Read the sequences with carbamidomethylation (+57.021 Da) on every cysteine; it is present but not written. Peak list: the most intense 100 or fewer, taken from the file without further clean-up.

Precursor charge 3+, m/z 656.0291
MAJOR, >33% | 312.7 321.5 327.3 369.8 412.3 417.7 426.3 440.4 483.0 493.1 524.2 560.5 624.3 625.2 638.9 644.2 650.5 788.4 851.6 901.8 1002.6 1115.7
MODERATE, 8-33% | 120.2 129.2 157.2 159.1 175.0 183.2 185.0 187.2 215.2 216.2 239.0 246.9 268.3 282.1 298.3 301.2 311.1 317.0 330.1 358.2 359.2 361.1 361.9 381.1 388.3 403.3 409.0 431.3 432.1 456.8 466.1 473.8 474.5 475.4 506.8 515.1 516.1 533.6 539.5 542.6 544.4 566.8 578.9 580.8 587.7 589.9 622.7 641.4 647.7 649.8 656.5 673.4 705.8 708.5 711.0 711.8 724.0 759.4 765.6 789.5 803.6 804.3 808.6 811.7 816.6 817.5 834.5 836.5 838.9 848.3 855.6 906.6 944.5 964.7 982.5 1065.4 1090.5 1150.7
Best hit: QQNRNPLLTLDIGADGLK - confident
Error: +0.6 ppm; Matched intensity: 28%; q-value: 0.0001; Observed mass: 1965.065 Da; Stretches of unproven order: N3-N5, G13-A14, D15-K18
Assignments: y1-H2O or b2++ = 129.2, b5++ = 321.5, b6++ = 369.8, b7++ = 426.3, y4 = 432.1, b8++ = 483.0, b9++ = 533.6, y6 = 560.5, b10++ = 589.9, b5 = 641.4, b11++ = 647.7, precursor-H2O+++ = 650.5, y7 = 673.4, y8 = 788.4, y8 13C = 789.5, b7-NH3 = 834.5, b7 = 851.6, y16++ = 855.6, y9 or b17-H2O++ = 901.8, b8 = 964.7, y10 = 1002.6, y11 = 1115.7

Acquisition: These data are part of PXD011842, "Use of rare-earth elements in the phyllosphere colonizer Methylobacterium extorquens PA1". The sample was sourced from Methylorubrum extorquens PA1. The peptides come from proteins digested with trypsin. Which instrument and fragmentation? Orbitrap Fusion and HCD. Expect fragment mass errors of up to 0.5 m/z.